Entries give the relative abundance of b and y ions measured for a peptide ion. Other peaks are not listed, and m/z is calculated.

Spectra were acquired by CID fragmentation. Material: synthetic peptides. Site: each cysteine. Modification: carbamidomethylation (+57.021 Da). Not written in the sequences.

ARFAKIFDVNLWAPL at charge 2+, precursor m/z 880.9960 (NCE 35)
(300.192,5) = y3
(446.251,4) = b4
(486.271,2) = y4
(574.346,7) = b5
(581.822,2) = b10 2+
(638.364,3) = b11 2+
(687.430,12) = b6
(693.893,5) = y12 2+
(713.398,2) = y6
(731.404,15) = b12 2+
(767.427,100) = y13 2+
(812.466,3) = y7
(815.449,13) = b14 2+
(834.498,10) = b7
(845.477,2) = y14 2+
(949.525,20) = b8
(1048.594,13) = b9
(1074.562,2) = y9
(1162.637,6) = b10
(1275.721,15) = b11
(1461.800,18) = b12
(1532.837,49) = b13
(1533.846,26) = y13

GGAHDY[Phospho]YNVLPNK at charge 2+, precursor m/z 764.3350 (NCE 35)
(261.156,3) = y2
(323.146,4) = b4
(341.105,6) = b6 2+
(358.208,45) = y3
(438.173,3) = b5
(471.293,18) = y4
(570.361,2) = y5
(671.795,25) = y10 2+
(681.203,4) = b6
(684.404,5) = y6
(707.314,6) = y11 2+
(735.824,4) = y12 2+
(844.266,4) = b7
(847.467,3) = y7
(958.309,4) = b8
(1057.377,31) = b9
(1090.497,8) = y8
(1170.462,100) = b10
(1205.524,9) = y9
(1267.514,1) = b11
(1381.557,2) = b12

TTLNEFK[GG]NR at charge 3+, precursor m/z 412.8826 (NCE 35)
(175.119,8) = y1
(203.103,10) = b2
(266.154,4) = y3 2+
(289.162,10) = y2
(339.688,9) = y4 2+
(404.209,4) = y5 2+
(430.230,1) = b4
(461.230,11) = y6 2+
(474.743,4) = b7 2+
(517.773,100) = y7 2+
(531.300,12) = y3
(559.272,6) = b5
(568.296,9) = y8 2+
(678.368,5) = y4
(807.411,1) = y5

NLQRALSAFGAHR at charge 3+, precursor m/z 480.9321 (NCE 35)
(175.119,6) = y1
(220.622,6) = y4 2+
(228.134,6) = b2
(292.169,6) = b5 2+
(294.156,32) = y5 2+
(312.178,9) = y2
(329.675,12) = y6 2+
(348.711,9) = b6 2+
(373.191,21) = y7 2+
(383.215,29) = y3
(392.227,9) = b7 2+
(427.746,15) = b8 2+
(429.733,3) = y8 2+
(440.236,100) = y4
(465.251,3) = y9 2+
(501.280,9) = b9 2+
(512.294,3) = b4
(529.791,6) = b10 2+
(543.302,9) = y10 2+
(583.331,12) = b5
(587.305,56) = y5
(607.331,53) = y11 2+
(633.839,6) = b12 2+
(658.342,15) = y6
(663.873,6) = y12 2+
(696.415,18) = b6
(745.374,29) = y7
(783.447,9) = b7
(854.484,26) = b8

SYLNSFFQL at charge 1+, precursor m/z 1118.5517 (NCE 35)
(364.187,5) = b3
(407.229,5) = y3
(478.230,8) = b4
(554.297,9) = y4
(565.262,8) = b5
(641.329,14) = y5
(712.330,41) = b6
(755.372,22) = y6
(859.398,55) = b7
(868.456,40) = y7
(987.457,100) = b8

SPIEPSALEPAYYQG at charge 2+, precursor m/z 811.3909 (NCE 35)
(298.176,3) = b3
(367.161,13) = y3
(427.219,10) = b4
(530.225,4) = y4
(601.262,1) = y5
(611.304,3) = b6
(682.341,7) = b7
(698.314,92) = y6
(795.425,26) = b8
(827.357,14) = y7
(924.467,100) = b9
(940.441,3) = y8
(1092.557,9) = b11
(1195.563,12) = y11
(1255.620,43) = b12
(1324.606,3) = y12
(1418.684,13) = b13

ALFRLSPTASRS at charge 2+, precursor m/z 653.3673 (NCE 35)
(262.151,6) = y2
(332.197,7) = b3
(349.183,5) = y3
(420.220,5) = y4
(443.761,2) = b8 2+
(479.279,8) = b9 2+
(488.298,47) = b4
(521.268,5) = y5
(561.307,17) = y10 2+
(600.846,100) = b11 2+
(601.382,83) = b5
(618.321,80) = y6
(688.414,52) = b6
(705.353,86) = y7
(785.467,2) = b7
(818.437,90) = y8
(886.515,23) = b8
(957.552,54) = b9
(974.538,3) = y9
(1044.584,25) = b10

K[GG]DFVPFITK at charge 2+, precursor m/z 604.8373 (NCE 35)
(248.160,34) = y2
(302.658,4) = b4 2+
(358.172,71) = b2
(361.245,22) = y3
(505.241,29) = b3
(508.313,15) = y4
(531.785,3) = b8 2+
(701.362,4) = b5
(704.434,48) = y6
(848.430,10) = b6
(851.503,100) = y7
(961.514,38) = b7
(966.529,23) = y8
(1062.562,12) = b8

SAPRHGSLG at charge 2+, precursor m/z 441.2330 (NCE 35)
(159.076,4) = b2
(189.123,4) = y2
(333.177,2) = y4
(347.175,11) = b7 2+
(362.198,100) = y7 2+
(397.717,3) = y8 2+
(403.717,31) = b8 2+
(412.230,4) = b4
(470.236,3) = y5
(549.289,6) = b5
(606.311,9) = b6
(626.337,1) = y6
(693.343,5) = b7
(723.390,20) = y7

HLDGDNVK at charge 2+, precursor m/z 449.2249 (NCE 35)
(147.113,6) = y1
(246.181,7) = y2
(251.150,53) = b2
(266.640,2) = y5 2+
(269.616,2) = b5 2+
(324.153,2) = y6 2+
(326.638,2) = b6 2+
(360.224,22) = y3
(366.177,11) = b3
(376.172,5) = b7 2+
(380.695,3) = y7 2+
(423.199,5) = b4
(475.251,3) = y4
(532.273,33) = y5
(538.226,26) = b5
(647.299,100) = y6
(652.269,17) = b6
(751.337,28) = b7
(760.384,41) = y7

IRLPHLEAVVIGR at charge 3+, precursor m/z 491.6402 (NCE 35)
(175.119,2) = y1
(232.140,6) = y2
(270.192,4) = b2
(309.198,65) = b5 2+
(345.224,24) = y3
(365.740,33) = b6 2+
(383.277,4) = b3
(428.766,9) = y8 2+
(430.261,100) = b7 2+
(444.293,54) = y4
(465.780,69) = b8 2+
(480.329,6) = b4
(497.296,3) = y9 2+
(515.314,39) = b9 2+
(543.361,44) = y5
(545.822,4) = y10 2+
(564.848,10) = b10 2+
(602.364,4) = y11 2+
(614.398,71) = y6
(617.388,70) = b5
(621.390,4) = b11 2+
(649.901,1) = b12 2+
(680.415,2) = y12 2+
(730.472,3) = b6
(743.441,58) = y7
(856.525,13) = y8
(930.552,2) = b8

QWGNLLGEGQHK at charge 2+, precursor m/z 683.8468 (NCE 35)
(284.172,5) = y2
(315.145,18) = b2
(328.162,3) = y6 2+
(372.167,5) = b3
(412.230,4) = y3
(441.246,8) = y8 2+
(469.252,38) = y4
(486.210,3) = b4
(498.267,3) = y9 2+
(526.778,15) = y10 2+
(598.294,14) = y5
(599.294,6) = b5
(610.794,16) = b11 2+
(619.817,19) = y11 2+
(655.316,100) = y6
(712.378,13) = b6
(768.400,42) = y7
(769.399,13) = b7
(881.484,23) = y8
(898.442,8) = b8
(955.463,3) = b9
(995.527,8) = y9
(1052.548,33) = y10
(1083.522,4) = b10
(1220.581,10) = b11
(1238.628,3) = y11